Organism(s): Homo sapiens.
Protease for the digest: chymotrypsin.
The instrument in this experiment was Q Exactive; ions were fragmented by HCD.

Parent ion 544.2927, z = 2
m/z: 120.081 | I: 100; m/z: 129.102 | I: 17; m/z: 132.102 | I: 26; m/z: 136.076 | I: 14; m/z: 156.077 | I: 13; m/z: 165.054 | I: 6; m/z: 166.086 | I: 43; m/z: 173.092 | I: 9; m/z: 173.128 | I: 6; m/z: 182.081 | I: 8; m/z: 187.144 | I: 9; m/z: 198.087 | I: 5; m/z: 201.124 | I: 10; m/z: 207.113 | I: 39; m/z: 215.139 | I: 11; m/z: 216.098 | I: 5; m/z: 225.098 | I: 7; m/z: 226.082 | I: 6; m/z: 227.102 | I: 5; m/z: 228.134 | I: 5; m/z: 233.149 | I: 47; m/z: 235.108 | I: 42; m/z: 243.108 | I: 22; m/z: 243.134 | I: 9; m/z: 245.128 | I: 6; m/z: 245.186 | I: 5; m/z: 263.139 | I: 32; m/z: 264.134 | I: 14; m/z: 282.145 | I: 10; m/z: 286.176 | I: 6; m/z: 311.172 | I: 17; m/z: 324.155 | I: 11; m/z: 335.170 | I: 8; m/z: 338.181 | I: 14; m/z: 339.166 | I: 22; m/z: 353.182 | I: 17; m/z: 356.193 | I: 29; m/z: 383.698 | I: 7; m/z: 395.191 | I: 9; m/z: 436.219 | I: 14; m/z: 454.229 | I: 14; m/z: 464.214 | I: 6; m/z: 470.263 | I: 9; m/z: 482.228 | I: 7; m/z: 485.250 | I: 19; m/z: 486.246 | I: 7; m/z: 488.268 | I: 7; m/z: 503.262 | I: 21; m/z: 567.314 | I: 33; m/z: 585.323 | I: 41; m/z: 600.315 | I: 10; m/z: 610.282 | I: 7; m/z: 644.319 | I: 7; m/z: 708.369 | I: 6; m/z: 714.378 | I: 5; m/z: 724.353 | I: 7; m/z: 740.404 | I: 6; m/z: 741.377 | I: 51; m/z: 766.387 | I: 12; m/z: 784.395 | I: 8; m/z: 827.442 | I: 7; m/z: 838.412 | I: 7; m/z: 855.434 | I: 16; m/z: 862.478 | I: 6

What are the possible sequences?
1. QNIFPPSATL - 0.99

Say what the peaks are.
imm. F (120.081), y1 (132.102), internal-AT (173.092), y2-H2O (215.139), b2-H2O (225.098), b2-NH3 (226.082), internal-NI (228.134), y2 (233.149), b2 (243.108), internal-FP (245.128), internal-PPS-H2O (264.134), internal-PPS (282.145), y3-H2O (286.176), b3-H2O (338.181), b3-NH3 (339.166), internal-PPSA (353.182), b3 (356.193), internal-PPSAT (454.229), y5-H2O (470.263), b4-H2O (485.250), y5 (488.268), b4 (503.262), y6-H2O (567.314), y6 (585.323), b5 (600.315), y7-H2O (714.378), b7-H2O (766.387), b7 (784.395), a8 (827.442), b8-NH3 (838.412), b8 (855.434)

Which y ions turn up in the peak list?
y1, y2, y5 and y6.